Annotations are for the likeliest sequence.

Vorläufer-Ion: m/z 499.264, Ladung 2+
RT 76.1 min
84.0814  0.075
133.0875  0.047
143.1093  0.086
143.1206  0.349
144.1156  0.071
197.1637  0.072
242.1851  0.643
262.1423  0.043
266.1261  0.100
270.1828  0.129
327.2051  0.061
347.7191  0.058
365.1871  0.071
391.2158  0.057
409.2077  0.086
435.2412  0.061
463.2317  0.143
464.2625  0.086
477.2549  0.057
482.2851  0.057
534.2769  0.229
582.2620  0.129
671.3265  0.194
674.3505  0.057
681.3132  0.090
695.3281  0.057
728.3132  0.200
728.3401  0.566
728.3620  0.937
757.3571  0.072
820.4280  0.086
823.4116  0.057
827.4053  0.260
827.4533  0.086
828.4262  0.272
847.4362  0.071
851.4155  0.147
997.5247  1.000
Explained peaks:
- y4, 463.2317
- y5, 534.2769
- y6, 671.3265
- y7, 728.3401
- y8, 827.4053
- b2, 270.1828
- b3, 327.2051
- b4, 464.2625
- b6, 695.3281
- b8, 851.4155
- a1, 143.1206
- a2, 242.1851
- precursor, 997.5247
- internal GHA, 266.1261
- immonium K-NH3, 84.0814
Best hit: [+57.0215]-IVGHAC[+57.0215]GVK - 0.80
Measured neutral mass: 996.513 Da

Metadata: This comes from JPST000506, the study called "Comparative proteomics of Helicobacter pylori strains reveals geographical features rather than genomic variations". Recorded for this sample: organism: Helicobacter pylori. The sample was digested using trypsin.